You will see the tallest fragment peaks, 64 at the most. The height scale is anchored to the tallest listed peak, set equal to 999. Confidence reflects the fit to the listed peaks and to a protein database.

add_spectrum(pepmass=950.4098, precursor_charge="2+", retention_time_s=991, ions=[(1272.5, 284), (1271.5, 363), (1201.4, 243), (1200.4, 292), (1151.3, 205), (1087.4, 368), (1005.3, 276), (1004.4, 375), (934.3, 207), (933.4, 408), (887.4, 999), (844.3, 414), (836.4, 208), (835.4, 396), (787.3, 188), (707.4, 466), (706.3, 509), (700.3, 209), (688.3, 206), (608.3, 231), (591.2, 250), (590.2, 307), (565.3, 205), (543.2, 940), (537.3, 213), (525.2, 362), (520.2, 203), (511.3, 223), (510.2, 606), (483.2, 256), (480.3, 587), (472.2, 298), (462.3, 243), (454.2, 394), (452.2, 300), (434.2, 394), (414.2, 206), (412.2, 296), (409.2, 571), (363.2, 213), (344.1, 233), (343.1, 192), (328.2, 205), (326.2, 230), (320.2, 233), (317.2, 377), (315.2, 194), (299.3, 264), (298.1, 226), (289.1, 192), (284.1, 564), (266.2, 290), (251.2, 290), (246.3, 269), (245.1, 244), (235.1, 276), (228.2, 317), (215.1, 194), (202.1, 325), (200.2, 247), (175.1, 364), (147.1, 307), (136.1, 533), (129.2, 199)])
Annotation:
y1-H2O+ 129.2
y1+ 147.1
b2+ 251.2
y2-H2O+ 266.2
y2+ 284.1
b3-H2O+ 320.2
y4+ 412.2
b4+ 452.2
y5+ 483.2
a5+ 537.3
b5+ 565.3
a6+ 608.3
y7+ 700.3
y8+ 787.3
y9+ 844.3
y10+ 1004.4
y10+ 13C 1005.3
y11+ 1151.3
b11+ 1200.4
b11+ 13C 1201.4
Possible identities: {"YSSNIALM[Oxidation]C[Carbamidomethyl]GSGC[Carbamidomethyl]AGAHK": 0.99}
Mods: oxidation on M8, carbamidomethylation on C9 and carbamidomethylation on C13
Chemical formula: C76H122N24O27S3
Mass error: -1.2 ppm
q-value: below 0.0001
Protein match: Pyruvate dehydrogenase [ubiquinone] (poxB, P07003)
Precursor neutral mass: 1898.805 Da
Order not fixed by the main ion series: Y1-S2, S3-N4, A6-L7, G12-C13, G15-A16

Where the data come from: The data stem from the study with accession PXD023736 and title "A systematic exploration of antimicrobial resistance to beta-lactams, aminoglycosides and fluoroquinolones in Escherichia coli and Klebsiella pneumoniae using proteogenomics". The sample material stems from Escherichia coli. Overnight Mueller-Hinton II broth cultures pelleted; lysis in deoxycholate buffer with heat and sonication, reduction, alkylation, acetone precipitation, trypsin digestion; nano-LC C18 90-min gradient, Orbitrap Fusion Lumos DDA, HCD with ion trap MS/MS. The sample: material: cell pellet; medium: Mueller-Hinton II broth; time: overnight culture. Peptides were generated by digestion with trypsin. The measurements used Orbitrap Fusion Lumos as the mass spectrometer and HCD for fragmentation. MS2 resolution: low (0.5 m/z tolerance).